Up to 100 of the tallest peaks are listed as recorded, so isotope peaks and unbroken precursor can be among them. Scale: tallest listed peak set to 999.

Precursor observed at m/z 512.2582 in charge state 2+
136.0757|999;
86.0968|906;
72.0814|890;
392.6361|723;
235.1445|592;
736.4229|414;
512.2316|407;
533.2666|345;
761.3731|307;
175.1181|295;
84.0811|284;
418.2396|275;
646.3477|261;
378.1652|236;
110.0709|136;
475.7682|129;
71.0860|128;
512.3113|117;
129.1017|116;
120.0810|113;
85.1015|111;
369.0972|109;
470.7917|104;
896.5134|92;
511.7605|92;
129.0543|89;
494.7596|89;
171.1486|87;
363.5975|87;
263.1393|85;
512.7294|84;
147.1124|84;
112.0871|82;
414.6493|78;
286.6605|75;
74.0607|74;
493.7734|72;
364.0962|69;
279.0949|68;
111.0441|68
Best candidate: VYDIN[Deamidated]GSVR (confidence 99%)
Modifications: deamidation on N5
Elemental formula: C44H70N12O16
Neutral mass: 1022.502 Da
Stretches of unproven order: V1-Y2, G6-V8
Fragment assignments: 72.0814 is Imm-V, 86.0968 is Imm-L/I, 112.0871 is Imm-R-17, 136.0757 is Imm-Y, 175.1181 is y1, 235.1445 is a2, 263.1393 is b2, 279.0949 is int(YD), 378.1652 is b3, 418.2396 is y4, 533.2666 is y5, 646.3477 is y6, 761.3731 is y7

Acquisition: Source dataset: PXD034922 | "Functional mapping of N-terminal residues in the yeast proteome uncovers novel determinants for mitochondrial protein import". The biological source of the sample is Saccharomyces cerevisiae. The sample: strain: BY4741; material: cells; genotype: NAT3-protein A tagged; treatment: bait Nat3p (NatB); extract: IgG affinity purification of translating ribosomes (sel-TRAP). Proteins were cut into peptides with trypsin. MS2 spectra: HCD, acquired on Q Exactive.